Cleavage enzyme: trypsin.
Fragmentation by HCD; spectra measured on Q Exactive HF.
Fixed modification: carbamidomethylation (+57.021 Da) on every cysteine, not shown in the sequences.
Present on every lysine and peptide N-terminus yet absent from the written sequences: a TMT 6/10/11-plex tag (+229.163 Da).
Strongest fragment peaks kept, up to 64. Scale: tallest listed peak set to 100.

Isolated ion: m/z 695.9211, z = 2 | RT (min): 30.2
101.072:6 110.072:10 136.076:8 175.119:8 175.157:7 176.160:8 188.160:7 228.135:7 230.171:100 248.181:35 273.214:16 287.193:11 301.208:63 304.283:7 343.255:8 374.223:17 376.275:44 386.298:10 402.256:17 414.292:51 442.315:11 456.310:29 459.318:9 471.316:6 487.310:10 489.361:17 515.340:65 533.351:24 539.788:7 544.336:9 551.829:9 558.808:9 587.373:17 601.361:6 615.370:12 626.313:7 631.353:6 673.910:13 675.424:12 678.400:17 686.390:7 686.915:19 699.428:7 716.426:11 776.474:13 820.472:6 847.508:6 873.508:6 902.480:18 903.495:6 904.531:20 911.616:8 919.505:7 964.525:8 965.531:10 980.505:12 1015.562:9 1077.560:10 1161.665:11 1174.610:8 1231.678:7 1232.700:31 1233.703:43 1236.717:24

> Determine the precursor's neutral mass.
Take the m/z, subtract 1.00728, multiply what remains by 2, and you get 1389.828 Da.

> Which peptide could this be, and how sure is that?
GSLGATGELK
Confidence: almost certain, 99%
Could also be: none in contention

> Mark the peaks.
tag ion at 230.171, y1 at 376.275, y7 at 904.531, precursor-18(2+) at 686.915, b8 at 902.480, b2 at 374.223, a5 at 587.373, y2 at 489.361, y5 at 776.474, y4 at 675.424, b5 at 615.370, b6 at 716.426, b1 at 287.193, b3 at 487.310, a3 at 459.318, b9 at 1015.562, b4 at 544.336, y6 at 847.508
Likely interfering peptide: VKPQPPPSGLPPCPR (3+, m/z 695.74): y1 at 175.119, y5 at 626.313, b4 at 911.616, y9 at 980.505, y10 at 1077.560, y11 at 1174.610